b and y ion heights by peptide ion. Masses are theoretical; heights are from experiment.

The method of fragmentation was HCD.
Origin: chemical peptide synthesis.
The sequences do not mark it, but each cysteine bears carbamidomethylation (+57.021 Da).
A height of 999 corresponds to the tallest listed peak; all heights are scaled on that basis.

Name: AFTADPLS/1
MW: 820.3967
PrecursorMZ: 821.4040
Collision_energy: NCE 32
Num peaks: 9
219.113 280 b2
219.134 80 y2
316.187 999 y3
320.160 190 b3
391.198 40 b4
431.214 130 y4
506.225 110 b5
603.298 40 y6
716.361 70 b7

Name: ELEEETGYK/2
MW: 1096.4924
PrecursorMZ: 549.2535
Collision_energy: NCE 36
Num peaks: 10
147.113 529 y1
243.134 200 b2
310.176 390 y2
367.198 699 y3
372.177 360 b3
468.245 879 y4
597.288 599 y5
726.330 999 y6
855.373 939 y7
968.457 50 y8

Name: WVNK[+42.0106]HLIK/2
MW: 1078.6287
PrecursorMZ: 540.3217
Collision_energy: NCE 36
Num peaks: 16
147.113 639 y1
260.197 250 y2
286.155 160 b2
354.185 70 b5++
373.281 120 y3
397.748 30 y6++
400.198 20 b3
447.282 80 y7++
510.340 360 y4
570.303 40 b4
680.445 190 y5
707.362 150 b5
794.488 999 y6
820.446 130 b6
893.557 529 y7
933.531 40 b7

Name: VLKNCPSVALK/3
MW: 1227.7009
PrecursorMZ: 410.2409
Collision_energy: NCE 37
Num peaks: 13
147.113 999 y1
213.160 120 b2
260.197 539 y2
307.697 40 y6++
331.234 629 y3
341.255 30 b3
430.302 270 y4
455.298 90 b4
508.781 130 y9++
517.334 270 y5
614.387 689 y6
774.418 180 y7
888.461 360 y8

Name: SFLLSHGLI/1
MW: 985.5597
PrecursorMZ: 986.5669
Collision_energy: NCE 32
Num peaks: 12
132.102 30 y1
235.108 400 b2
348.192 549 b3
439.266 999 y4
461.276 140 b4
526.298 599 y5
548.308 110 b5
639.382 320 y6
685.367 230 b6
742.388 869 b7
752.466 100 y7
855.472 589 b8

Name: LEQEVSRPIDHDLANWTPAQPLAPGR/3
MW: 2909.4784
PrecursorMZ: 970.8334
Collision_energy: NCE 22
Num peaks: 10
329.193 400 y3
610.367 400 y6
802.407 400 b14++
859.429 400 b15++
906.516 999 y9
952.469 799 b16++
1002.992 999 b17++
1007.563 400 y10
1151.067 400 b20++
1291.654 400 b23++

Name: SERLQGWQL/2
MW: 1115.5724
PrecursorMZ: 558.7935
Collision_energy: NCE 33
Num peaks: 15
132.102 190 y1
217.082 60 b2
260.160 180 y2
307.666 20 b5++
336.177 30 b6++
373.183 210 b3
429.217 190 b7++
446.240 10 y3
486.267 170 b4
493.246 140 b8++
614.326 749 b5
671.347 879 b6
857.426 999 b7
900.505 50 y7
985.485 280 b8

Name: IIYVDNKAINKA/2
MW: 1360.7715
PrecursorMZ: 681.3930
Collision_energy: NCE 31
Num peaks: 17
218.150 220 y2
227.175 919 b2
332.193 170 y3
390.239 350 b3
437.243 60 y8++
445.277 100 y4
486.777 160 y9++
516.314 100 y5
568.309 999 y10++
624.851 270 y11++
758.452 210 y7
873.479 450 y8
917.509 110 b8
972.547 350 y9
1030.593 110 b9
1135.611 929 y10
1144.636 110 b10